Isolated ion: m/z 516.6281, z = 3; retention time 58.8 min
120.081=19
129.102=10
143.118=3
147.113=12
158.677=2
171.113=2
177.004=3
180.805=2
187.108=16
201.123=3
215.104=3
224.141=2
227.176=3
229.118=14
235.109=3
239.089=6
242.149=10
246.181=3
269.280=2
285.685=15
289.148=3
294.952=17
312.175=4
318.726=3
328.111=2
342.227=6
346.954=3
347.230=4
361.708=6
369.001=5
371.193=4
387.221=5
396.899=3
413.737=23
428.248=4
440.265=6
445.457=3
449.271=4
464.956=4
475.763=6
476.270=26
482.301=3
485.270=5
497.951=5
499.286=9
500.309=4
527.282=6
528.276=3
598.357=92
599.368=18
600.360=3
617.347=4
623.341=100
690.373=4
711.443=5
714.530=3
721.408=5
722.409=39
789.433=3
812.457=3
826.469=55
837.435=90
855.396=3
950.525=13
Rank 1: VKAEGILDVFQ[Deamidated]TVK
ID confidence: 0.99
Calculated mass: 1546.8607 Da | Share of listed intensity explained: 75% | Bond coverage: 10 of 13 | Residues the ladder does not order: V1-E4
Fragment matches: 147.113 (y1), 246.181 (y2), 347.230 (y3), 476.270 (y4), 623.341 (y5), 312.175 (y5^2), 722.409 (y6), 361.708 (y6^2), 837.435 (y7), 950.525 (y8), 475.763 (y8^2), 428.248 (b4), 485.270 (b5), 598.357 (b6), 711.443 (b7), 826.469 (b8), 413.737 (b8^2), 129.102 (y1-H2O), 143.118 (internal GI-CO), 171.113 (internal GI), 187.108 (internal DV-CO), 201.123 (internal TV), 215.104 (internal DV), 227.176 (internal IL), 229.118 (internal LD), 371.193 (internal AEGI), 120.081 (Imm-F)

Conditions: Taxon: Homo sapiens. The proteins had been digested by trypsin. Fragmentation: HCD.